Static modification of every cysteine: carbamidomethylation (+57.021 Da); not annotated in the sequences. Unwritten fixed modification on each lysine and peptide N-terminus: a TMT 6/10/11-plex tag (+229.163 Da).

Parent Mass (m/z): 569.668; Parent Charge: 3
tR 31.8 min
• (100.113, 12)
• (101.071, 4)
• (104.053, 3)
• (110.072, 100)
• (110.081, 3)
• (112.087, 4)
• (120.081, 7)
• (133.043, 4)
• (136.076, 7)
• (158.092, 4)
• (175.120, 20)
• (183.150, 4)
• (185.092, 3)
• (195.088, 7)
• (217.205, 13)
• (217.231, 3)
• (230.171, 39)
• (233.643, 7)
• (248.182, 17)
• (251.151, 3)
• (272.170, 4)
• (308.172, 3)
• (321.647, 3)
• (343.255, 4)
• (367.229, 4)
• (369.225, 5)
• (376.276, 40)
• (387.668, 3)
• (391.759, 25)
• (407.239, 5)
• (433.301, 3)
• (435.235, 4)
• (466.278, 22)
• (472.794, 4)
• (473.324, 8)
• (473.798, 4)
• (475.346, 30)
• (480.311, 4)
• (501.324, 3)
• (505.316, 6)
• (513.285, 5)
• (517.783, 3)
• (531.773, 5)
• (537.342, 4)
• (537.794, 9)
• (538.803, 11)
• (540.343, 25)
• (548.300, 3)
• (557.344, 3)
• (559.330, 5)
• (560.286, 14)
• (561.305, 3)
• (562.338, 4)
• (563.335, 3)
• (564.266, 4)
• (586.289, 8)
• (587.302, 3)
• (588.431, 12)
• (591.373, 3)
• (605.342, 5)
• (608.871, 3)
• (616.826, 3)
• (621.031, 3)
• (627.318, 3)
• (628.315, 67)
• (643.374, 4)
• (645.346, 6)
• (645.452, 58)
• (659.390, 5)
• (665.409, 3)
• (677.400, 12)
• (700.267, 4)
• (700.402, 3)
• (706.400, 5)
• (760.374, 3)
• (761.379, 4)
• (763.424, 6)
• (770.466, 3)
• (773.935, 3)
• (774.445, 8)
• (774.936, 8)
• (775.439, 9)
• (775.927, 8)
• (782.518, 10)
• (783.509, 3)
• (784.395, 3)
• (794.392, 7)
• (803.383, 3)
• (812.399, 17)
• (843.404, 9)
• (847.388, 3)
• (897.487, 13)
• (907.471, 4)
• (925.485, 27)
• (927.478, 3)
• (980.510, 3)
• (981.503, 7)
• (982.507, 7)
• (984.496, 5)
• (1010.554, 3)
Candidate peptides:
- PGEDPSLHGIVK (99%)
PTMs: only the fixed ones
Elemental formula: C71[13C]8H129N17[15N]2O22
Explained intensity: 56%
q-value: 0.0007
Measured neutral mass: 1705.982 Da
Assigned peaks: 110.072: imm. H; 185.092: internal PS; 195.088: internal HG; 230.171: intact tag; 251.151: internal LH; 308.172: internal LHG; 376.276: y1; 391.759: y5 2+; 407.239: internal HGIV; 435.235: internal PSLH; 475.346: y2; 513.285: b3; 531.773: b8 2+; 540.343: y8 2+; 560.286: b9 2+; 588.431: y3; 605.342: internal PSLHGI; 616.826: b10 2+; 628.315: b4; 645.452: y4; 782.518: y5; 794.392: b6-H2O; 812.399: b6; 897.487: a7; 907.471: b7-H2O; 925.485: b7

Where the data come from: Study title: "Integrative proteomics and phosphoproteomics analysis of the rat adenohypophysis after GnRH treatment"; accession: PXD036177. Species of origin: Rattus norvegicus. Recorded for this sample: material: adenohypophysis; multiplexed conditions: negative control and GnRH (gonadorelin) treated. Proteins were digested with trypsin. The spectra come from Q Exactive HF, and fragmentation was by HCD.